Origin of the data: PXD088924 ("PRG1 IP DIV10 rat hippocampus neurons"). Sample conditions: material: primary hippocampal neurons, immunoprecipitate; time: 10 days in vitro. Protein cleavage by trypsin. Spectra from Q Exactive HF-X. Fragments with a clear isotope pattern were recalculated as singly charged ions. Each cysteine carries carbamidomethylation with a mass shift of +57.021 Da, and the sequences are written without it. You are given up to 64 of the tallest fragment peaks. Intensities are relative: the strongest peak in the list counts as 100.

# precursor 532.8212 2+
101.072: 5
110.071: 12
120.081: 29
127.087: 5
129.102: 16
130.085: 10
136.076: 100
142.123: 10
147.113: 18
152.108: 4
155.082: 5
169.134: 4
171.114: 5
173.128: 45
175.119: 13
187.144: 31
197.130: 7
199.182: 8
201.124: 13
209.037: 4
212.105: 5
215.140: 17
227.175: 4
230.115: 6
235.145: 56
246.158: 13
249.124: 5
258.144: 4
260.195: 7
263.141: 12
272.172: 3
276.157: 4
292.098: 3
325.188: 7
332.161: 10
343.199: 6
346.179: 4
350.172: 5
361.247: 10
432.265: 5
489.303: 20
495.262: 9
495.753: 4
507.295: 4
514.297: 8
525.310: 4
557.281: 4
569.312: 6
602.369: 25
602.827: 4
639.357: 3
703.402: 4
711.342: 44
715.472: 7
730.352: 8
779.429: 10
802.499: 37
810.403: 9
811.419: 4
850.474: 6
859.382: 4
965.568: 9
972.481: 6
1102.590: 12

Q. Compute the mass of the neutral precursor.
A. Evaluating 2 × (m/z − 1.00728) gives 1063.628 Da.

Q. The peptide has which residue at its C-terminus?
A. Lysine, i.e. K.

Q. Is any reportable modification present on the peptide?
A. Modifications to report: none.

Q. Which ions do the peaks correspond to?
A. 129.102: y1-H2O, 130.085: y1-NH3, 136.076: imm(Y), 147.113: y1, 212.105: GAT-H2O internal, 230.115: GAT internal, 235.145: a2, 260.195: y2, 263.141: b2, 332.161: b3-H2O, 343.199: LGAT internal, 350.172: b3, 361.247: y3, 489.303: y5, 715.472: y7, 802.499: y8, 965.568: y9

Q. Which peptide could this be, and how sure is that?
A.
#1 VYSILGATLK: 99%

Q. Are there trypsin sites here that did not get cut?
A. No missed sites.

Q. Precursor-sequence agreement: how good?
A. Since the calculated m/z is 532.8211, the error works out to +0.1 ppm.

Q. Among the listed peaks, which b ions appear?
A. b2 and b3.

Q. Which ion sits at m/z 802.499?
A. At m/z 802.499 the ion is y8, which denotes the last 8 residues (SILGATLK), charge 1+.